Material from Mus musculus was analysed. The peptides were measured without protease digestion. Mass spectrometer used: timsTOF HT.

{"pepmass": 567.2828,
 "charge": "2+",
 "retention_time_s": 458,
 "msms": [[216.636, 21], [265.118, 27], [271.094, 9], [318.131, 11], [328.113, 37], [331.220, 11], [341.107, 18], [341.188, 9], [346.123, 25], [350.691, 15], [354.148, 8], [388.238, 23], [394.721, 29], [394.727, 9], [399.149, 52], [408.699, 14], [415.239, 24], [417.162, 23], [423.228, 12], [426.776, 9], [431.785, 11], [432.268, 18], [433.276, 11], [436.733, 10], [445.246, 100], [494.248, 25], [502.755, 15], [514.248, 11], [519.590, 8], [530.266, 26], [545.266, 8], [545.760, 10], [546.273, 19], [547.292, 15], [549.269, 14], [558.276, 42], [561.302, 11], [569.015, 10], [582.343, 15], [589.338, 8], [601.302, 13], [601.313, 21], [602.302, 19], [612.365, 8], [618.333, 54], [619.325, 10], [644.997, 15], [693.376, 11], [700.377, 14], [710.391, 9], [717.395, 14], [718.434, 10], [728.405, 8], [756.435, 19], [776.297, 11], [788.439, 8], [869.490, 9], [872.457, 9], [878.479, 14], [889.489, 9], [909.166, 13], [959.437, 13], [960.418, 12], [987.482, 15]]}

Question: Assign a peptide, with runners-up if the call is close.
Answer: [+42.0106]-SDTAVADTRR [0.99]

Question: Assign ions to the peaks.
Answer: y2 = 331.220; y3 = 432.268; y4 = 547.292; y5 = 618.333; y6 = 717.395; y7 = 788.439; y7++ = 394.721; y8 = 889.489; y8++ = 445.246; y9++ = 502.755; b3 = 346.123; b4 = 417.162; b9 = 959.437; y3-NH3 = 415.239; y4-NH3 = 530.266; y5-NH3 = 601.302; y6-NH3 = 700.377; y6-NH3++ = 350.691; y8-NH3 = 872.457; y8-NH3++ = 436.733; y9-NH3 = 987.482; y9-NH3++ = 494.248; b3-H2O = 328.113; b4-H2O = 399.149; a3 = 318.131; parent-H2O++ = 558.276

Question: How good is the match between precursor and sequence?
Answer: By calculation the m/z is 567.2809, which means an error of +3.3 ppm.

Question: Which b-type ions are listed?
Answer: b3, b4 and b9.

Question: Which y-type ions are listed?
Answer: y2, y3, y4, y5, y6, y7, y8 and y9.